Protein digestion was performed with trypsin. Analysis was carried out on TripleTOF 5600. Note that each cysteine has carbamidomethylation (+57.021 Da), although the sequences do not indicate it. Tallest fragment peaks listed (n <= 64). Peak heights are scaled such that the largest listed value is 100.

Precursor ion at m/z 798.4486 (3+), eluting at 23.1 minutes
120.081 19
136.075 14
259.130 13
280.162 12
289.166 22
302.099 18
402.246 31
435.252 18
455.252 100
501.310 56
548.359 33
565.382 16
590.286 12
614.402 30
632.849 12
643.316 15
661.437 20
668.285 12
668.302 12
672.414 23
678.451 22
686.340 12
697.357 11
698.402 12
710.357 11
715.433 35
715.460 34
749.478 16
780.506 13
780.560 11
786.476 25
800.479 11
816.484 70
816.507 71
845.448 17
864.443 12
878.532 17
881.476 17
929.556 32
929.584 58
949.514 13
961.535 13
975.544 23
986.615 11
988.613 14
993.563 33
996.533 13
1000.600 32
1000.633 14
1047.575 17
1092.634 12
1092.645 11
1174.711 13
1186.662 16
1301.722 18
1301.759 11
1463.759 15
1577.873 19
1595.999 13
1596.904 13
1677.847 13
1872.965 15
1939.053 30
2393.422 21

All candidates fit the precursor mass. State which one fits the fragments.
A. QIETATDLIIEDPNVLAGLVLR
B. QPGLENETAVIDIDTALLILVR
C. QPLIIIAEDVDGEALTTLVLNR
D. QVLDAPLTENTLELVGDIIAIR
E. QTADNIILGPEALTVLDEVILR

C
Per candidate, the matched b and y ions number 1 for A, 0 for B, 17 for C, 0 for D and 1 for E.

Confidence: 99%
Annotated peaks: 289.166 -> y(2); 302.099 -> internal-DGE; 402.246 -> y(3); 435.252 -> b(4)-NH3; 501.310 -> y(4); 565.382 -> b(5); 614.402 -> y(5); 661.437 -> b(6)-NH3; 678.451 -> b(6); 715.433 -> y(6); 749.478 -> b(7); 816.484 -> y(7); 878.532 -> b(8); 929.584 -> y(8); 975.544 -> b(9)-H2O; 993.563 -> b(9); 1000.600 -> y(9); 1092.634 -> b(10); 1186.662 -> y(11); 1301.722 -> y(12); 1577.873 -> b(15)